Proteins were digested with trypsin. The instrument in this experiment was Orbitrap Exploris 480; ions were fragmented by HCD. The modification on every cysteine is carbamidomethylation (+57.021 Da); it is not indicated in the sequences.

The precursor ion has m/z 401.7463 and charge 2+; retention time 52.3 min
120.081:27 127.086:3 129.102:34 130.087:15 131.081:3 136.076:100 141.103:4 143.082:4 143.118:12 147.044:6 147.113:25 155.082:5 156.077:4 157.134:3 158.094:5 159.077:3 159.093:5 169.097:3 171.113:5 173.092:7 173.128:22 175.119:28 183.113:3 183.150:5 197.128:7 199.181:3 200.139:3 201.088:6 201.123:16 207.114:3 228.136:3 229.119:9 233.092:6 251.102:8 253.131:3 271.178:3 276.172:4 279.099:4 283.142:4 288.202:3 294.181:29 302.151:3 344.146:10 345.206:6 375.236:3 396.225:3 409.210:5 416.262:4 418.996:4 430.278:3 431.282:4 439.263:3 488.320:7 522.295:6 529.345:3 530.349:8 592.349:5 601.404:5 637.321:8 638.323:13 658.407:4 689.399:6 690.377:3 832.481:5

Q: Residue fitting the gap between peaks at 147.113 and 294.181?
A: Gap: 147.068 | Match: phenylalanine (F) | Residue mass: 147.068

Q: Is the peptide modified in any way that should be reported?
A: No, none.

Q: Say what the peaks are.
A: imm. F (120.081), y1-H2O (129.102), y1-NH3 (130.087), y1 (147.113), a2 (183.150), y2-H2O (276.172), internal-PAN (283.142), y2 (294.181), y6²⁺ (345.206), b4 (396.225), y5 (592.349), y6 (689.399)

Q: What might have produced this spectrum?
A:
#1 IPANLFK [98%]

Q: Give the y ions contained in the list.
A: y1, y2, y5 and y6.

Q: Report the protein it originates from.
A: Nucleolar protein (NOP15, A0ABP0CCM7, Sporothrix eucalyptigena), residues 263 to 269 (shared; other genes: 1).